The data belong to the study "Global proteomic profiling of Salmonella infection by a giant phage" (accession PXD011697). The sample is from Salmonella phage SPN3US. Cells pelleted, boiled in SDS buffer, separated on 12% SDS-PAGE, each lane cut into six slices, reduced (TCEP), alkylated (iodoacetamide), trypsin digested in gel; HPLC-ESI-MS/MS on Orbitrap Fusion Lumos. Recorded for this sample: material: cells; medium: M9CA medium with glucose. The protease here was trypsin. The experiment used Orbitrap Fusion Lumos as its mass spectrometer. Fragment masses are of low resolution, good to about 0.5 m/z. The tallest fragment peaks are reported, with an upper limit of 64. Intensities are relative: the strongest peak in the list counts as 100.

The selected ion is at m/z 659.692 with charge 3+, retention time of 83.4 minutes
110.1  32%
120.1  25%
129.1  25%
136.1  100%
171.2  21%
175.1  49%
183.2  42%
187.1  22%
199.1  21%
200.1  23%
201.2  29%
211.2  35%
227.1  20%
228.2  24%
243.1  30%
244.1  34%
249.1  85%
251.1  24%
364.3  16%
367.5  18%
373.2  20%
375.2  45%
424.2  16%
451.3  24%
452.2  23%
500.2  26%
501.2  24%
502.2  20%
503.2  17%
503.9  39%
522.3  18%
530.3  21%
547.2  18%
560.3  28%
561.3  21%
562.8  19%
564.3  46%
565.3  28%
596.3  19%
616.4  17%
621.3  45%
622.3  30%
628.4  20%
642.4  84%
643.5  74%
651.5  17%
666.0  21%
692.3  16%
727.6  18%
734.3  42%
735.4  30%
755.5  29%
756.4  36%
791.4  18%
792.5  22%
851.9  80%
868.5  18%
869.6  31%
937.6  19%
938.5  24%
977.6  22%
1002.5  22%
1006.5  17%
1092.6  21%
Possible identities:
#1 HEIAAVILEPIVQGAGGM[+15.9949]R (0.99)
Modifications: oxidation on M18
Calculated monoisotopic mass: 1976.0513 Da
Backbone bonds with an ion: 9 of 18
Interpreted peaks: 110.1 imm. H; 175.1 y1; 249.1 b2-H2O; 424.2 b8++; 451.3 b4; 522.3 b5; 547.2 y6-NH3; 564.3 y6; 621.3 b6; 692.3 y7; 734.3 b7; 791.4 y8